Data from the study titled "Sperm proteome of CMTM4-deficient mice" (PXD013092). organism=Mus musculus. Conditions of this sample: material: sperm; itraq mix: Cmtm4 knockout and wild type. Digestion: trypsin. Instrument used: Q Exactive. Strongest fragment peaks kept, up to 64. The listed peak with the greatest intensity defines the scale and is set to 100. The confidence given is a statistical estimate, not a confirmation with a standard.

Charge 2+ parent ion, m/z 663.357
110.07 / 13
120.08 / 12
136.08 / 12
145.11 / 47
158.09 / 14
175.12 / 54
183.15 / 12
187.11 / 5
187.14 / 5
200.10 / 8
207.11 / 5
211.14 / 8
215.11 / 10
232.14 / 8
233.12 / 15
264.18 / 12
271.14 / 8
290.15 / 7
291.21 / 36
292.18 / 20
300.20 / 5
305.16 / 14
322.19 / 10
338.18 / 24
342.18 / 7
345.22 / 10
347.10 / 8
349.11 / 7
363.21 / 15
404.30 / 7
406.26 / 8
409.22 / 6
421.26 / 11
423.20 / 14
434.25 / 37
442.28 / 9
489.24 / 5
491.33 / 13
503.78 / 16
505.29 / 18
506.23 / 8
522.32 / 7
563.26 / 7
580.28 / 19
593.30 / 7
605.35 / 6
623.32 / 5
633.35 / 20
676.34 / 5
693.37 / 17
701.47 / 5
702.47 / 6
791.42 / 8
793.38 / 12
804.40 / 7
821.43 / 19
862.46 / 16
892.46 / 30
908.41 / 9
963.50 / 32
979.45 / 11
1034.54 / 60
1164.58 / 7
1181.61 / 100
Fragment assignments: immonium F at 120.08, tag ion at 145.11, y1-NH3 at 158.09, y1 at 175.12, int AQ at 200.10, a1 at 264.18, int AAQ at 271.14, b1 at 292.18, y2-NH3 at 305.16, y2 at 322.19, y6-H2O 2+ at 338.18, int AAAQ at 342.18, b2 at 363.21, a3 at 406.26, y3 at 409.22, b3 at 434.25, b4 at 505.29, y4-NH3 at 506.23, y5-NH3 at 563.26, y5 at 580.28, a5 at 605.35, b5 at 633.35, y6-NH3 at 676.34, y6 at 693.37, y7-NH3 at 804.40, y7 at 821.43, y8 at 892.46, y9 at 963.50, y10 at 1034.54
Peptide call: [iTRAQ4plex]-FAAAQIGNSFR [near certain]
Mods: an iTRAQ 4-plex tag on the N-terminus
Calculated monoisotopic mass: 1324.7010 Da
Bond coverage: 9 of 10
Measured neutral mass: 1324.699 Da
Specificity: one end was not made by the enzyme